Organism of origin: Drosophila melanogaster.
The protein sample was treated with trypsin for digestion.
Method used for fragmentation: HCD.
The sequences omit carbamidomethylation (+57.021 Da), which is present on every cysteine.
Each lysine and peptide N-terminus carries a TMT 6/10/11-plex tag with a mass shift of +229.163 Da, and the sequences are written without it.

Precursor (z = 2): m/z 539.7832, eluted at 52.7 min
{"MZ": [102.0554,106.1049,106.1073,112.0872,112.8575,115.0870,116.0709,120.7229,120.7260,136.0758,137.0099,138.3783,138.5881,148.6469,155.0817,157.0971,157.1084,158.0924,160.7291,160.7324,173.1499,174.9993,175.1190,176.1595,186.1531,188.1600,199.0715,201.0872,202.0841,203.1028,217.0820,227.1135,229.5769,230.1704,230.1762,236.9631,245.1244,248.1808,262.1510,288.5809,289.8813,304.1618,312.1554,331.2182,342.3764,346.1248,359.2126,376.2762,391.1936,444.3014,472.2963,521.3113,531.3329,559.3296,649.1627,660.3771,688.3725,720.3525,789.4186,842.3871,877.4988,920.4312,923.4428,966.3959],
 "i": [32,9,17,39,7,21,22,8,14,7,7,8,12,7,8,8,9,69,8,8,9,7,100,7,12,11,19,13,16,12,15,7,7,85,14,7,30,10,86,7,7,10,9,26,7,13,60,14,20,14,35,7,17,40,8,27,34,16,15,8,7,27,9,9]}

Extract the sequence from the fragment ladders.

The neutral mass is 1077.552 Da for the 2+ precursor at m/z 539.7832.

Series: y; read from: C-terminus; start: water plus a proton (19.018):
y1 175.1190: +156.1012 = R
y2 262.1510: +87.0320 = S
y3 391.1936: +129.0426 = E
y 720.3525: +329.1589 = an unresolved gap
What is left from the last y ion to MH+: 358.21 = E with the terminal +229.16

Stepping through the b ions from the N-terminus, beginning from a proton (1.007):
b1 359.2126: +358.2053 = E with the terminal +229.16
b2 472.2963: +113.0837 = L/I
b3 559.3296: +87.0333 = S
b4 688.3725: +129.0429 = E
The last b ion falls 372.18 short of MH+ minus water, which corresponds to a mass that would fit W + W

Peptide match ELSEESR; calc. mass 1077.551 Da. The mass differences alone cannot distinguish L from I.

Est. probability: 98%
Assigned peaks:
imm E 102.0554
imm R-NH3 112.0872
y1-H2O 157.1084
y1-NH3 158.0924
y1 175.1190
SE-H2O internal 199.0715
SE internal 217.0820
cleaved tag 230.1704
y2-NH3 245.1244
y2 262.1510
a1 331.2182
SEE internal 346.1248
b1 359.2126
y3 391.1936
a2 444.3014
b2 472.2963
a3 531.3329
b3 559.3296
a4 660.3771
b4 688.3725
y6 720.3525